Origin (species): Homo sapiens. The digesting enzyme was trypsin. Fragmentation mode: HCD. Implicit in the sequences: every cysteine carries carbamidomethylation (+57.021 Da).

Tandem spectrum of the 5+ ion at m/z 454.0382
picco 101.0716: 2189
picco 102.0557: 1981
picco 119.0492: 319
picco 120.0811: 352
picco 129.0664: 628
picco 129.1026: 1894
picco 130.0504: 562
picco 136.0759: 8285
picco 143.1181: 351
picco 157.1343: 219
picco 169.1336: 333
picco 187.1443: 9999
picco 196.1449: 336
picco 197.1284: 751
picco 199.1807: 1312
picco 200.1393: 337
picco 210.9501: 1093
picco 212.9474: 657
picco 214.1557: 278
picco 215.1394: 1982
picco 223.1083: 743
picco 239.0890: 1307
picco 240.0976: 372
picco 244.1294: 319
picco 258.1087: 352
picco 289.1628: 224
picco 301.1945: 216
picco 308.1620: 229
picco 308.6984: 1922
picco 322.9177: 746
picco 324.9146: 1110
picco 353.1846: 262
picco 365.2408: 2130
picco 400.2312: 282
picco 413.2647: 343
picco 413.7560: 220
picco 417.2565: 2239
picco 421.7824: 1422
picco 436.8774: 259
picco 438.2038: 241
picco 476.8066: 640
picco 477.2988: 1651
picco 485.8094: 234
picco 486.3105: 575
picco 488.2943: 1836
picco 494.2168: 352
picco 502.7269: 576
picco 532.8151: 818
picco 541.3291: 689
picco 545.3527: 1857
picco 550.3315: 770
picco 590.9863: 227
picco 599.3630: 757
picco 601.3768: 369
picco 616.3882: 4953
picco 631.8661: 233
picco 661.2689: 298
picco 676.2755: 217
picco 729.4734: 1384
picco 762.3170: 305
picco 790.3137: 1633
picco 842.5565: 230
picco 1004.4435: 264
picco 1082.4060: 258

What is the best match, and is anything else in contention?
TLNDM[Oxidation]RQEYEQLIAKNRK
ID confidence: 0.99

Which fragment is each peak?
101.0716: immonium Q | 102.0557: immonium E | 129.1026: y1-H2O | 136.0759: immonium Y | 187.1443: a2 | 197.1284: b2-H2O | 200.1393: internal-AK | 215.1394: b2 | 240.0976: internal-QE-H2O | 258.1087: internal-QE | 308.6984: y5++ | 365.2408: y6++ | 400.2312: y3-NH3 | 413.2647: y7-NH3++ | 417.2565: y3 | 421.7824: y7++ | 438.2038: b7++ | 477.2988: y8-NH3++ | 485.8094: y8++ | 494.2168: b8-NH3++ | 502.7269: b8++ | 541.3291: y9-H2O++ | 545.3527: y4 | 550.3315: y9++ | 599.3630: y5-NH3 | 616.3882: y5 | 631.8661: y10++ | 729.4734: y6 | 842.5565: y7 | 1004.4435: b8